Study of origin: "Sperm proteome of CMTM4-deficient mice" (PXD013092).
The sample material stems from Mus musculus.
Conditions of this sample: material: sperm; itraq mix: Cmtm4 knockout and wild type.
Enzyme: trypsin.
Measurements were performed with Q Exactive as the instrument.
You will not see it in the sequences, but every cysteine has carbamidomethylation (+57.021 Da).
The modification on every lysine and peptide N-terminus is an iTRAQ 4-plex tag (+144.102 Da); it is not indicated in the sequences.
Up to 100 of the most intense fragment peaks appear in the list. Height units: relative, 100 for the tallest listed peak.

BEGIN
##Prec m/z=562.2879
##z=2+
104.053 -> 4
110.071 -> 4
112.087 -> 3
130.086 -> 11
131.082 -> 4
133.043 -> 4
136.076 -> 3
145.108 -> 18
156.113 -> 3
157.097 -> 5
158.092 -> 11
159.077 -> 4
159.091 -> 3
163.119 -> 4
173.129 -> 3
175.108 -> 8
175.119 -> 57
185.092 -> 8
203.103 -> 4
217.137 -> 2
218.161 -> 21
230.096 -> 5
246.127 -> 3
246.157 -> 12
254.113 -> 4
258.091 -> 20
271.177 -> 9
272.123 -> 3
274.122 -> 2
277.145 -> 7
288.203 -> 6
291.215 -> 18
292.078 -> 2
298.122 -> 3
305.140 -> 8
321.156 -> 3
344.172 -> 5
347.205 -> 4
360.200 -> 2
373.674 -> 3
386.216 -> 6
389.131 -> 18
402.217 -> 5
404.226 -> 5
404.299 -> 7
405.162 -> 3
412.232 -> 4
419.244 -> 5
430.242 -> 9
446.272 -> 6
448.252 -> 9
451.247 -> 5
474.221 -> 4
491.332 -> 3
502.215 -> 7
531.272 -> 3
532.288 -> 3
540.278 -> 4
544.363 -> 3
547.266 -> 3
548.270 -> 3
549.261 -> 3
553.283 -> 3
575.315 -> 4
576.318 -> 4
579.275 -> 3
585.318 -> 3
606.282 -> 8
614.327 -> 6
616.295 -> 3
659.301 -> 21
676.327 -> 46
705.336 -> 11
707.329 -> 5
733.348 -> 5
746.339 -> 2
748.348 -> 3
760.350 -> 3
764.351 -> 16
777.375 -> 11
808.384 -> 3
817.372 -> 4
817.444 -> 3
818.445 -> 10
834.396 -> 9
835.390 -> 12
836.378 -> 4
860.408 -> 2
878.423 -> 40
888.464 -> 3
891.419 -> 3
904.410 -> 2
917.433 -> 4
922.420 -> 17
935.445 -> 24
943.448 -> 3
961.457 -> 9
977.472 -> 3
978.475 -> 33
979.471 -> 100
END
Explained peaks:
| m/z | ion |
|---|---|
| 175.12 | y(1) |
| 288.20 | y(2) |
| 419.24 | y(3) |
| 579.28 | y(4) |
| 676.33 | y(5) |
| 777.38 | y(6) |
| 878.42 | y(7) |
| 246.16 | b(1) |
| 347.21 | b(2) |
| 448.25 | b(3) |
| 705.34 | b(5) |
| 836.38 | b(6) |
| 158.09 | y(1)-NH3 |
| 271.18 | y(2)-NH3 |
| 402.22 | y(3)-NH3 |
| 659.30 | y(5)-NH3 |
| 760.35 | y(6)-NH3 |
| 860.41 | y(7)-H2O |
| 430.24 | b(3)-H2O |
| 218.16 | a(1) |
| 808.38 | a(6) |
| 553.28 | precursor-H2O++ |
| 389.13 | internal PCM |
| 405.16 | internal CML |
| 502.22 | internal PCML |
| 104.05 | imm. M |
| 112.09 | imm. R-NH3 |
| 133.04 | imm. C(cam) |
| 145.11 | intact tag |
Likeliest peptide: TTTPCMLR, probability 99%
Molecular formula: C43[13C]3H82N13[15N]O14S2
Precursor error: -3.1 ppm
Protein: NADH dehydrogenase [ubiquinone] flavoprotein 2, mitochondrial (Ndufv2, Q9D6J6)
Termini: one end was not made by the enzyme
Order not shown by the fragments: none